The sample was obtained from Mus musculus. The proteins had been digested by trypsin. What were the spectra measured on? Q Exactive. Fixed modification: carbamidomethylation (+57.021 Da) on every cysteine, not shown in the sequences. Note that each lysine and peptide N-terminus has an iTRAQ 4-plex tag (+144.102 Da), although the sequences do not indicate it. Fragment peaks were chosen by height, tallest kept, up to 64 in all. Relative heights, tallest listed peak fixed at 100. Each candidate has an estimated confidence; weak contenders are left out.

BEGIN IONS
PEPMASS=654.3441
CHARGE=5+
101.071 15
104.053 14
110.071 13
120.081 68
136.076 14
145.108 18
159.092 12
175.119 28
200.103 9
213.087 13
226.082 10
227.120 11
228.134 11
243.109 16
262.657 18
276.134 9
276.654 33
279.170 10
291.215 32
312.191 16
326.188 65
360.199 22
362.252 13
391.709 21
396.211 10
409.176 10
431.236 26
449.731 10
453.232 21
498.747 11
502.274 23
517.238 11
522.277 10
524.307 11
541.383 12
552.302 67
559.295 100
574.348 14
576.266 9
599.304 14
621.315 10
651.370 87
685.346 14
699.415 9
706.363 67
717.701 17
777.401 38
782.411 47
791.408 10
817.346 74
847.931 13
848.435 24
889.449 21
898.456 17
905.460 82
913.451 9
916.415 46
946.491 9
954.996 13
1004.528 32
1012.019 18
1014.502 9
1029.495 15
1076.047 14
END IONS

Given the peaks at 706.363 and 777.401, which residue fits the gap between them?
A residue mass of 71.037, that of alanine (A), matches the observed gap of 71.038.

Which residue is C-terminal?
It is arginine (R).

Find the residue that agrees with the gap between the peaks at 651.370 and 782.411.
The gap amounts to 131.041; the matching residue is methionine (M) at residue mass 131.040.

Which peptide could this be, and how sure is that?
- NHGVVMPDANKENTLNQLVGAAFGAAGQR: confident

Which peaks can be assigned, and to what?
y1 175.119; y3 360.199; y4 431.236; y5 502.274; y6 559.295; y7 706.363; y8 777.401; y9 848.435; y10 905.460; y11 1004.528; b2 396.211; b3 453.232; b3 2+ 227.120; b4 552.302; b4 2+ 276.654; b5 651.370; b5 2+ 326.188; b6 782.411; b6 2+ 391.709; b13 2+ 847.931; b14 2+ 898.456; b14 3+ 599.304; b15 2+ 954.996; b16 2+ 1012.019; b17 2+ 1076.047; b17 3+ 717.701; b25 3+ 946.491; b14-H2O 2+ 889.449; a4 524.307; internal-GAA 200.103; internal-PD 213.087; internal-LN 228.134; internal-NQ 243.109; internal-AFG 276.134; Imm-Q 101.071; Imm-M 104.053; Imm-H 110.071; Imm-F 120.081; tag ion 145.108

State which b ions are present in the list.
b2, b3, b4, b5, b6, b13, b14, b15, b16, b17 and b25.